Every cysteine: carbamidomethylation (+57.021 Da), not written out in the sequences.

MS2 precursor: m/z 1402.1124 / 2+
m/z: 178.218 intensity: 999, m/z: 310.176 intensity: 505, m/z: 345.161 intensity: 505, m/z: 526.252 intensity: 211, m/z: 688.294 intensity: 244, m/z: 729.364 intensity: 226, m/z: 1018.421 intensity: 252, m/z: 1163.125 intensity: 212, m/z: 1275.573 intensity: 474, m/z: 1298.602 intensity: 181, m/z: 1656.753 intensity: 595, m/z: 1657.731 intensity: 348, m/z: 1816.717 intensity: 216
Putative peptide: MVNVEDVAECPHFSSFADELTDYK
Certainty: strong
Modifications: only the fixed ones | Molecular formula: C122H179N29O43S2 | Monoisotopic mass: 2802.2153 Da | Share of listed intensity explained: 56% | Bonds covered: 7 of 23 | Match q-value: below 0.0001 | Protein: Rod cGMP-specific 3',5'-cyclic phosphodiesterase subunit beta (PDE6B, P35913) | Location: 148-171 | Residues whose order the peaks leave open: M1-N3, V4-D6, V7-C10, P11-F13, S14-D18, E19-L20, T21-D22, Y23-K24
Peak assignments: {"y2": 310.176, "b3": 345.161, "y4": 526.252, "b6": 688.294, "b18 2+": 1018.421, "y11": 1275.573, "y14": 1656.753}

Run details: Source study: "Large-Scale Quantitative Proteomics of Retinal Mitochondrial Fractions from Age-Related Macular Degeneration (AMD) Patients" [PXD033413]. The origin of the sample is Homo sapiens. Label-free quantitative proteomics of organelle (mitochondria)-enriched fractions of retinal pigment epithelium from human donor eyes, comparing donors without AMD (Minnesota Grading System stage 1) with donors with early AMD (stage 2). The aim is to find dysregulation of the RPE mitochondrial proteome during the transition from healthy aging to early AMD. Recorded for this sample: material: retinal pigment epithelium, organelle-enriched fraction; clinical group: no AMD (Minnesota Grading System stage 1). Proteolysis was carried out with trypsin. Instrument = Orbitrap Fusion Lumos.